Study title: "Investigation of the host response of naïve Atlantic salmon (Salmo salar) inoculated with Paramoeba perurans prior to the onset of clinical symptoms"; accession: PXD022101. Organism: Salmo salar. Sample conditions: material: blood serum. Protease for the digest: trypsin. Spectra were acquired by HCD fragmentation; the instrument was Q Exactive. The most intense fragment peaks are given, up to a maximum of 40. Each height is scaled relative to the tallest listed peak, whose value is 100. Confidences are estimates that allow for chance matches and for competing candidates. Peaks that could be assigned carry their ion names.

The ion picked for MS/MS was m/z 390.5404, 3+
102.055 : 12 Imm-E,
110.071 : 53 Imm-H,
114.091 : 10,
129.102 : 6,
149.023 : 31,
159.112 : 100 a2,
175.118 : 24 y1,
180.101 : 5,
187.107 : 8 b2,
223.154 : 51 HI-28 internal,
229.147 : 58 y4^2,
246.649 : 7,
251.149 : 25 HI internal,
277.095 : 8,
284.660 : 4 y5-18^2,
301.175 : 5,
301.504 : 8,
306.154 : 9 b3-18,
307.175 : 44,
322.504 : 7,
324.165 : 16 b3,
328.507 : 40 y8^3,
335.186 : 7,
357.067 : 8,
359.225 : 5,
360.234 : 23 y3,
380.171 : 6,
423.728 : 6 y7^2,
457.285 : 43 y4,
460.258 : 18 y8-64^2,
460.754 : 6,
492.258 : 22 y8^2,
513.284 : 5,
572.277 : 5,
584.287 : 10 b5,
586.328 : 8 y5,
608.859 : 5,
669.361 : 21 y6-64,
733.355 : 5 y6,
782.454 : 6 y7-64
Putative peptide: SVHIM(+15.99)EPGKR
Chance of being right: 99%
PTMs: oxidation on M5
Theoretical neutral mass: 1168.6023 Da
Precursor mass error: -2.5 ppm
Precursor neutral mass: 1168.599 Da